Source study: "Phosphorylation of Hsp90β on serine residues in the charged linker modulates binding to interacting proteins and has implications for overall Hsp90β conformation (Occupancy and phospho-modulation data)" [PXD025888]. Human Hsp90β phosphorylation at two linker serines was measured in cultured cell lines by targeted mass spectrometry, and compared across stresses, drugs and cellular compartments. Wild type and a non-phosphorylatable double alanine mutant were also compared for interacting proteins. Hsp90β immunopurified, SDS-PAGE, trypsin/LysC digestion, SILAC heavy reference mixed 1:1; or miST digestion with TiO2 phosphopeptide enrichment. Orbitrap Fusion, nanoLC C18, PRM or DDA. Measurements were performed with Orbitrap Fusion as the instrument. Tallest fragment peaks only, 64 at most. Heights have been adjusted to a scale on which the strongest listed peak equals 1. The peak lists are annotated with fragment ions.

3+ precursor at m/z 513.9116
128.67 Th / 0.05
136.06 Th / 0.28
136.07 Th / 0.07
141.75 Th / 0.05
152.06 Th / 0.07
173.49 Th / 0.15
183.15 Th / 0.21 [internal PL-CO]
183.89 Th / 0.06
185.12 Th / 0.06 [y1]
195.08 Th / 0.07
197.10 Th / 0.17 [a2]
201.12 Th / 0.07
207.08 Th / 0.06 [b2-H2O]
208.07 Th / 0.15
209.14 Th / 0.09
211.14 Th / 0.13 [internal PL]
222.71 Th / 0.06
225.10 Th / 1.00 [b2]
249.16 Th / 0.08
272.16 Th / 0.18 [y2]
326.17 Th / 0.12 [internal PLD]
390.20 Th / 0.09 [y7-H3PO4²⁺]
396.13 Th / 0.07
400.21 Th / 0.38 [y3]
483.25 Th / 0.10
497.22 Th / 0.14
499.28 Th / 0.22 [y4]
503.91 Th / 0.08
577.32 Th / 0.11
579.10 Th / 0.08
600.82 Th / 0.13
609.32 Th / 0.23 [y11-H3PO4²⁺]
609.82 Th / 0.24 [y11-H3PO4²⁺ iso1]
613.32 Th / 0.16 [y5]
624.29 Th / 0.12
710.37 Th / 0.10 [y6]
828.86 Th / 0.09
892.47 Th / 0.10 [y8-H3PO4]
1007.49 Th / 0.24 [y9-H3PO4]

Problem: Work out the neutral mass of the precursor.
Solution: Result 1538.713 Da; calc: (m/z − 1.00728) × 3.

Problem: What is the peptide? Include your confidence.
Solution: SHPLDLS[Phospho]PNVQSR[Label:13C(6)15N(4)] [very strong]